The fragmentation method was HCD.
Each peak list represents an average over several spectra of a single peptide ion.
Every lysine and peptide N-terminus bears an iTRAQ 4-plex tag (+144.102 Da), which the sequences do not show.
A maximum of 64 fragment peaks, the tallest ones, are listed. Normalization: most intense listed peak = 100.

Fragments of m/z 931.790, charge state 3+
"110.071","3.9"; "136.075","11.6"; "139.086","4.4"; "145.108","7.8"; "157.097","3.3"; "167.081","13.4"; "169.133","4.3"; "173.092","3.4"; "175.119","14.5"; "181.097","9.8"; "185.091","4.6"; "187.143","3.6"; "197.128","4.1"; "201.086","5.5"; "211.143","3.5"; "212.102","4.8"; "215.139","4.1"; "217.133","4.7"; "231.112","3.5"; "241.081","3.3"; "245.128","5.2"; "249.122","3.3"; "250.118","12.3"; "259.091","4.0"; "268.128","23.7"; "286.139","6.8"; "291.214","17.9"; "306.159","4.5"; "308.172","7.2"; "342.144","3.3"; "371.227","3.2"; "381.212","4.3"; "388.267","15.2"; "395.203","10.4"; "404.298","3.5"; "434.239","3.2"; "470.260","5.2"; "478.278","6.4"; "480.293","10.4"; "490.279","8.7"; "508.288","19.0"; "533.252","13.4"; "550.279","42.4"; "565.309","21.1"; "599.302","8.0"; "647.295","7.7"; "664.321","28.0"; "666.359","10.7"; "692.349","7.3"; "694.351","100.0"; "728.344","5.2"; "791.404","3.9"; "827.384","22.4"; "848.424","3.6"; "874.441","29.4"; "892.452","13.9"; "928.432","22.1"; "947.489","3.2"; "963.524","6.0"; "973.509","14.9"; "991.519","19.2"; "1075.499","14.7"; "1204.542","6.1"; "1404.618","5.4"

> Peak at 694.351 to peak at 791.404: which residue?
The residue mass of proline (P) is 97.053, which matches the gap of 97.053.

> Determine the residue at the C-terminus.
R (arginine).

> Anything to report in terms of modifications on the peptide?
Nope.

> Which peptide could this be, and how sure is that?
1. YSIGEPTVPSTLAEEFTYNPFMR (99%)

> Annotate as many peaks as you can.
136.075 (immonium Y), 145.108 (intact tag), 157.097 (PS-CO internal), 167.081 (PS-H2O internal), 169.133 (VP-CO internal), 173.092 (AE-CO internal), 175.119 (y1), 185.091 (PS internal), 187.143 (TL-CO internal), 197.128 (VP internal), 201.086 (AE internal), 212.102 (NP internal), 215.139 (TL internal), 217.133 (PF-CO internal), 231.112 (FT-H2O internal), 241.081 (EE-H2O internal), 245.128 (PF internal), 249.122 (FT internal), 259.091 (EE internal), 268.128 (PST-H2O internal), 286.139 (PST internal), 306.159 (y2), 308.172 (b1), 395.203 (b2), 470.260 (PSTLA internal), 480.293 (a3), 490.279 (b3-H2O), 508.288 (b3), 533.252 (y4-NH3), 550.279 (y4), 565.309 (b4), 599.302 (PSTLAE internal), 647.295 (y5-NH3), 664.321 (y5), 666.359 (a5), 694.351 (b5), 791.404 (b6), 827.384 (y6), 874.441 (b7-H2O), 892.452 (b7), 928.432 (y7), 963.524 (a8), 973.509 (b8-H2O), 991.519 (b8), 1075.499 (y8), 1204.542 (y9), 1404.618 (y11)

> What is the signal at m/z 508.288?
The annotation at m/z 508.288 is b3, which stands for the first 3 residues (YSI), charge 1+.

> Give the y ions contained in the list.
y1, y2, y4, y5, y6, y7, y8, y9 and y11.

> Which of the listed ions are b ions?
b1, b2, b3, b4, b5, b6, b7 and b8.